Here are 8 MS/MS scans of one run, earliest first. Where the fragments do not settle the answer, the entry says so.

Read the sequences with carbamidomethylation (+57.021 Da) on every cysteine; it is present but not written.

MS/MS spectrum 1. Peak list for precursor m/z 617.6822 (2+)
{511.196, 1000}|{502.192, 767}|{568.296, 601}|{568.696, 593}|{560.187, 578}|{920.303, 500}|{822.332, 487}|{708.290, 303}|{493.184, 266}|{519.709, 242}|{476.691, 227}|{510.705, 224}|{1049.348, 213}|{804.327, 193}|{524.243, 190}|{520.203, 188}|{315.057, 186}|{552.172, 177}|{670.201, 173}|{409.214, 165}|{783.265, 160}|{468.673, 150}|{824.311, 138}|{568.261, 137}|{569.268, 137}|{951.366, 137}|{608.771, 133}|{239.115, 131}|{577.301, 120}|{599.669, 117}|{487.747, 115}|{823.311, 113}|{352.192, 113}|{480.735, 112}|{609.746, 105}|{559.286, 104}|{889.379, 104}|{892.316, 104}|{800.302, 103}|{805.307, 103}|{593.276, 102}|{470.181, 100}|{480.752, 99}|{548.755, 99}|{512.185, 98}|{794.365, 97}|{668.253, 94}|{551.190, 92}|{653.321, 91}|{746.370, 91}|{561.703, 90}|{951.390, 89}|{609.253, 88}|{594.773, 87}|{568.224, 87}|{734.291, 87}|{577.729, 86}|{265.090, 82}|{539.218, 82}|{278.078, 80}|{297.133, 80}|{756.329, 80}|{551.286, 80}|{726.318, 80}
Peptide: HTLGDS[Phospho]DNES[Phospho]
Match confidence: 0.99
Alternatives: none
PTMs: phosphorylation on S6 and phosphorylation on S10
Calculated monoisotopic mass: 1233.3588 Da
Share of listed intensity explained: 27%
Protein match: Ferritin heavy chain (FTH1, P02794)
Marked peaks:
239.115 → b2
297.133 → b6-H3PO4^2
315.057 → y2
352.192 → b3
409.214 → b4
524.243 → b5
568.696 → prec-H3PO4^2
593.276 → b6-H3PO4
708.290 → b7-H3PO4
822.332 → b8-H3PO4
892.316 → a8
920.303 → b8
951.390 → b9-H3PO4
1049.348 → b9

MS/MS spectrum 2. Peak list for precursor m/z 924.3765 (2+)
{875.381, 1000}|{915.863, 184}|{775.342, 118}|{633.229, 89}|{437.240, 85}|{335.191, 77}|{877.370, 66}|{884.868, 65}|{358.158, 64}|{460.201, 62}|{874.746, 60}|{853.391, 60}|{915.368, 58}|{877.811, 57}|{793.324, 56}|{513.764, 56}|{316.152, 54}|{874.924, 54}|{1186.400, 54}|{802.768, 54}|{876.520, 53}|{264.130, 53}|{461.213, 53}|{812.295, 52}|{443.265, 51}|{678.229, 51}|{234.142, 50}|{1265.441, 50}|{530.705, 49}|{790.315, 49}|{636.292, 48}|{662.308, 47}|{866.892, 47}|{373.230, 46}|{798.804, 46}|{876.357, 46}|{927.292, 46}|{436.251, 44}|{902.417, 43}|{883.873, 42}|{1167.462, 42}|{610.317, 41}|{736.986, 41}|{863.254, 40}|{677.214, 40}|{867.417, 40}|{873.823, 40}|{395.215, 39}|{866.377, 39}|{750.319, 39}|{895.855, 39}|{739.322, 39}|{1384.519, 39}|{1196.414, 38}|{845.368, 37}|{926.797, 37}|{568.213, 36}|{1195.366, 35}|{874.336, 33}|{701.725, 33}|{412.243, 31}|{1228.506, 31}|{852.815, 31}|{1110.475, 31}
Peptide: RTHS[Phospho]DASDDEAFTTSK
Match confidence: 0.45
Alternatives: RTHSDAS[Phospho]DDEAFTTSK 0.45
These differ only in where the modification sits.
Protein match: Rho GTPase-activating protein 5 (ARHGAP5, Q13017)
Marked peaks for the first candidate:
234.142 → y2
335.191 → y3
395.215 → b3
633.229 → b11^2
798.804 → b14-H2O^2
875.381 → prec-H3PO4^2
915.368 → prec-H2O^2
915.863 → prec-NH3^2
1167.462 → b11-H3PO4
1265.441 → b11

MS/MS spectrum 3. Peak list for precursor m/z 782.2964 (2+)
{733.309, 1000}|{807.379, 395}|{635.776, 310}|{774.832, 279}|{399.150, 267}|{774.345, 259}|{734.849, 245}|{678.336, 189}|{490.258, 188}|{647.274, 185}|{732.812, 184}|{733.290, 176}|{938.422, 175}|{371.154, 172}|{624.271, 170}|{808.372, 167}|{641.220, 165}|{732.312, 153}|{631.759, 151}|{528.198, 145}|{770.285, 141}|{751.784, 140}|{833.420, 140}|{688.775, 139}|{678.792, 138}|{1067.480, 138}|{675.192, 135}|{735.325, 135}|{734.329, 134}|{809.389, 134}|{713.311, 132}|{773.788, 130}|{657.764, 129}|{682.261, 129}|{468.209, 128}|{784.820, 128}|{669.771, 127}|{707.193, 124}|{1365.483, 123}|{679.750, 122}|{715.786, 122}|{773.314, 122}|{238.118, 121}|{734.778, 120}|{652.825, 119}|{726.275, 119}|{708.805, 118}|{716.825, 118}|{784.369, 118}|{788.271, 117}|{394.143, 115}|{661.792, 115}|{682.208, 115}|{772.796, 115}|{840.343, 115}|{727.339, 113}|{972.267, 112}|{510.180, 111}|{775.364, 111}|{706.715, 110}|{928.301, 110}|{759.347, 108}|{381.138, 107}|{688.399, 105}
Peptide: AES[Phospho]EEMETSQAGSK
Match confidence: 0.90
Alternatives: none
PTMs: phosphorylation on S3
Calculated monoisotopic mass: 1562.5807 Da
Share of listed intensity explained: 28%
Protein match: Heat shock 70 kDa protein 4 (HSPA4, P34932)
Marked peaks:
399.150 → b4-H3PO4
490.258 → y5
528.198 → b5-H3PO4
678.336 → y7
682.261 → y12^2
733.309 → prec-H3PO4^2
773.788 → prec-NH3^2
788.271 → b7-H3PO4
807.379 → y8
938.422 → y9
1067.480 → y10

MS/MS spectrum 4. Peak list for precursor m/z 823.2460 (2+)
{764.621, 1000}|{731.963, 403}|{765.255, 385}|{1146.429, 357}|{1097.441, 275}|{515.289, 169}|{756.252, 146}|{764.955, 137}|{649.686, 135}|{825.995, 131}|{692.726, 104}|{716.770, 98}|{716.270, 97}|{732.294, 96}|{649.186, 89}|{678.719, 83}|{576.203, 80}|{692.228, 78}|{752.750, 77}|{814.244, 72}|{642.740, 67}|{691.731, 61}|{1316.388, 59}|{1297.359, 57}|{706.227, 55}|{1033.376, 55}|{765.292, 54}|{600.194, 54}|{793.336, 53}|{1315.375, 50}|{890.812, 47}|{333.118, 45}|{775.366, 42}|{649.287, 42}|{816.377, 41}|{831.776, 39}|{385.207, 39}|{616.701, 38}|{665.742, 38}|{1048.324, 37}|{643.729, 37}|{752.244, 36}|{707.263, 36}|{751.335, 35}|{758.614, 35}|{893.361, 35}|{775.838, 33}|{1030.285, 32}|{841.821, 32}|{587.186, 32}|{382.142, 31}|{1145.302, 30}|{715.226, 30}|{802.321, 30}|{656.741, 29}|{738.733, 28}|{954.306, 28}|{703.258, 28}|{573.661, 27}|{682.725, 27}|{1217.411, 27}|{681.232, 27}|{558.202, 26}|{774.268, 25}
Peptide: M[Oxidation]GGAGGEGS[Phospho]DDDTS[Phospho]LT
Match confidence: 0.60
Alternatives: M[Oxidation]GGAGGEGS[Phospho]DDDT[Phospho]SLT 0.25; something else 0.15
These differ only in where the modification sits.
Protein match: START domain-containing protein 10 (STARD10, Q9Y365)
Marked peaks for the first candidate:
333.118 → b4
382.142 → y3-H2O
558.202 → b7-H2O
576.203 → b7
774.268 → prec-H3PO4^2
814.244 → prec-H2O^2
1030.285 → b11
1145.302 → b12
1315.375 → b14-H3PO4
1316.388 → b14-H3PO4 M+1

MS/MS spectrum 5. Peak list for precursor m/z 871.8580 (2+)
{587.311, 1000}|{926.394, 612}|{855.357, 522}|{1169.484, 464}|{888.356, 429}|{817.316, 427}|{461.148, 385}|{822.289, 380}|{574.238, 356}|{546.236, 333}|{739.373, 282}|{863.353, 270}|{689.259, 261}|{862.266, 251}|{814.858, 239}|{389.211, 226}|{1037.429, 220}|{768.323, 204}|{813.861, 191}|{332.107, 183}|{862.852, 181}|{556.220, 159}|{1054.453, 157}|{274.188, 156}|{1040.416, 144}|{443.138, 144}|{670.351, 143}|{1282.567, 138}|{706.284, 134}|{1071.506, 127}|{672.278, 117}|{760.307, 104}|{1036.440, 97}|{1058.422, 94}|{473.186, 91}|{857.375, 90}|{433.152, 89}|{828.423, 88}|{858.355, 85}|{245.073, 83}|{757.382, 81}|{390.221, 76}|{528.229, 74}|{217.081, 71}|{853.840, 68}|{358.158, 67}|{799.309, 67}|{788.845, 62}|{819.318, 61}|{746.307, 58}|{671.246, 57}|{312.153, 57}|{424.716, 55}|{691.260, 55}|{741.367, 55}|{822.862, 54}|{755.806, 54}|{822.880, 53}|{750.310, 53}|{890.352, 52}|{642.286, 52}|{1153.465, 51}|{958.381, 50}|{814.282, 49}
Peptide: SEDELDQAST[Phospho]PTDVR
Match confidence: 0.98
Alternatives: none
PTMs: phosphorylation on T10
Calculated monoisotopic mass: 1741.7044 Da
Share of listed intensity explained: 72%
Protein match: G1/S-specific cyclin-D2 (CCND2, P30279)
Marked peaks:
217.081 → b2
274.188 → y2
332.107 → b3
358.158 → DEL internal
389.211 → y3
433.152 → a4
443.138 → b4-H2O
461.148 → b4
473.186 → DELD internal
546.236 → a5
556.220 → b5-H2O
574.238 → b5
587.311 → y5
670.351 → y6-H3PO4
671.246 → b6-H2O
689.259 → b6
750.310 → y6-H2O
757.382 → y7-H3PO4
768.323 → y6
799.309 → b7-H2O
817.316 → b7
822.862 → prec-H3PO4^2
828.423 → y8-H3PO4
855.357 → y7
862.852 → prec-H2O^2
863.353 → prec-NH3^2
888.356 → b8
926.394 → y8
1036.440 → y9-H2O
1037.429 → y9-NH3
1054.453 → y9
1058.422 → b10-H3PO4
1071.506 → y10-H3PO4
1169.484 → y10
1282.567 → y11

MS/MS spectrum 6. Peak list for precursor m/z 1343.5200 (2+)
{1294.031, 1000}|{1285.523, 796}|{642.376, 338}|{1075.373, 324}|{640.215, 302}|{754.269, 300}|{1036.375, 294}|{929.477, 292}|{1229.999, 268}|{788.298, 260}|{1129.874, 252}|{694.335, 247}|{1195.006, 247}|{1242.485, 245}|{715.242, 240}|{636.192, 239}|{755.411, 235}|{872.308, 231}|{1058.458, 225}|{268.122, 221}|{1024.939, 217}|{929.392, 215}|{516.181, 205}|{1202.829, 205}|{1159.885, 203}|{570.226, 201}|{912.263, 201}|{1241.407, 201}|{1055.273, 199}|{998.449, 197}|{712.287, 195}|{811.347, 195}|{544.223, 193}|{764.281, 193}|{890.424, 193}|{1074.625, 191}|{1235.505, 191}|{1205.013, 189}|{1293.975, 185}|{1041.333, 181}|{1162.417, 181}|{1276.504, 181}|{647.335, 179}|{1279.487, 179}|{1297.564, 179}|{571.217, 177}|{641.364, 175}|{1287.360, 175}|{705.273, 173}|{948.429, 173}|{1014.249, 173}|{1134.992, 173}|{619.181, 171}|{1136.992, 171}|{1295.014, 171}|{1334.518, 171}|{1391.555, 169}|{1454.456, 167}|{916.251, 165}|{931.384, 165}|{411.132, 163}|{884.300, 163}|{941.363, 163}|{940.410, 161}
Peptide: NDESSEQENNGDDAT[Phospho]ASSNPLAGQR
Match confidence: 0.30
Alternatives: NDES[Phospho]SEQENNGDDATASSNPLAGQR 0.10; NDESS[Phospho]EQENNGDDATASSNPLAGQR 0.10; something else 0.50
These differ only in where the modification sits.
Marked peaks for the first candidate:
641.364 → y6
755.411 → y7
929.477 → y9
1334.518 → prec-H2O^2

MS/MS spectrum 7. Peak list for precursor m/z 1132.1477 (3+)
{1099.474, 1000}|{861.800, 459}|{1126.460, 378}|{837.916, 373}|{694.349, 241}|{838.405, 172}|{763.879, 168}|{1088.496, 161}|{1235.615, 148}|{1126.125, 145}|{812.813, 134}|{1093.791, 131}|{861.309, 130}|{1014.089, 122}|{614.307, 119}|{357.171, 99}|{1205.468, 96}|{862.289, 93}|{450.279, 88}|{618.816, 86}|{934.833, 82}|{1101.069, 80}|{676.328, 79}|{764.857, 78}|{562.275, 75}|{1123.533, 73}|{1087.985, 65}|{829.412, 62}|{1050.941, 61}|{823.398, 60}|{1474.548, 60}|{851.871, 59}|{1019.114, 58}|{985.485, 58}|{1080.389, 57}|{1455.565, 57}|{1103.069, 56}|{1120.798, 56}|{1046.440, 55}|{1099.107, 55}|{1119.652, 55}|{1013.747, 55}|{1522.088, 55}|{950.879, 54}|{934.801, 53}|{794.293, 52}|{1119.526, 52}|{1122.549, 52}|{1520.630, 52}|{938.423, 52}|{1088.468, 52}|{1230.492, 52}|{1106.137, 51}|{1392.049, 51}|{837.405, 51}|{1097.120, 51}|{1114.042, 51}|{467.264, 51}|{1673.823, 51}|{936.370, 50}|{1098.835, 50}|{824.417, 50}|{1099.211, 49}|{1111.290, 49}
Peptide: DQLKEEEIHIYQFPECDS[Phospho]DEDEDFKR
Match confidence: 0.90
Alternatives: none
PTMs: phosphorylation on S18
Calculated monoisotopic mass: 3393.4021 Da
Share of listed intensity explained: 52%
Protein match: Septin-1 (SEPTIN1, Q8WYJ6)
Marked peaks:
357.171 → b3
450.279 → y3
467.264 → b4-H2O
614.307 → b5
676.328 → y5-H2O
694.349 → y5
763.879 → b12^2
837.405 → b13^2
861.309 → y13^2
934.833 → y14^2
938.423 → y7
985.485 → b8
1080.389 → y16^2
1087.985 → b17^2
1088.496 → b17^2 M+1
1093.791 → y25^3
1099.474 → prec-H3PO4^3
1122.549 → b9
1126.125 → prec-H2O^3
1126.460 → prec-NH3^3
1205.468 → y18^2
1235.615 → b10
1455.565 → y22^2
1673.823 → b13

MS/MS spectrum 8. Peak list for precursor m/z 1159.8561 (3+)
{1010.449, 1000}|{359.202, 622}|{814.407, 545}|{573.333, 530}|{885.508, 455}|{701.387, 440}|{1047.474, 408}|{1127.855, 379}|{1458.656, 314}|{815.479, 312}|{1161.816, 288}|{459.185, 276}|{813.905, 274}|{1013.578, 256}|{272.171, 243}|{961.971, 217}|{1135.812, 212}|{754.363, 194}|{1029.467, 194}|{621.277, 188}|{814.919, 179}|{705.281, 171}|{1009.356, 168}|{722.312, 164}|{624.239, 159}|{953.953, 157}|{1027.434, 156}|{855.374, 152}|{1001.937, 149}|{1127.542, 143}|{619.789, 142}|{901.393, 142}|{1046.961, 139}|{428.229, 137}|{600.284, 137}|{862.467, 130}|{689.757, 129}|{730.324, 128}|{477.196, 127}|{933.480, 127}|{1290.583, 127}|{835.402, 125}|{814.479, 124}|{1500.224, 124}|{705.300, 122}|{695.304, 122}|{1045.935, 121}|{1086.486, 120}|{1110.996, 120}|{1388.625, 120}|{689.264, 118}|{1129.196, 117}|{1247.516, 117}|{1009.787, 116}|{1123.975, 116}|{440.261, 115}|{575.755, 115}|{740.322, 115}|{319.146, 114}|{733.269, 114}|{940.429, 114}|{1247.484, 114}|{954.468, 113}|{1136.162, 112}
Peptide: EPSYPMPVQETQAPES[Phospho]PGENSEQALQTLSPR
Match confidence: 0.85
Alternatives: EPSYPMPVQETQAPESPGENS[Phospho]EQALQTLSPR 0.05
These differ only in where the modification sits.
PTMs: phosphorylation on S16
Calculated monoisotopic mass: 3476.5443 Da
Share of listed intensity explained: 38%
Protein match: Mitochondrial antiviral-signaling protein (MAVS, Q7Z434)
Marked peaks for the first candidate:
272.171 → y2
359.202 → y3
459.185 → b4-H2O
477.196 → b4
573.333 → y5
701.387 → y6
813.905 → y15^2
814.479 → y7
885.508 → y8
1001.937 → y18-NH3^2
1010.449 → y18^2
1013.578 → y9
1029.467 → b9
1458.656 → b13

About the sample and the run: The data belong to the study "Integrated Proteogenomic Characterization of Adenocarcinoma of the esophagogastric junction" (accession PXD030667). Species of origin: Homo sapiens. Proteogenomic study of adenocarcinoma of the esophagogastric junction (AEG), profiling the proteome and phosphoproteome of tumor tissues and paired normal adjacent tissues from 103 untreated patients. Tumor versus normal differences and proteomic subtypes of tumors were examined. The enzyme used for digestion was trypsin. For these measurements the instrument was autoflex.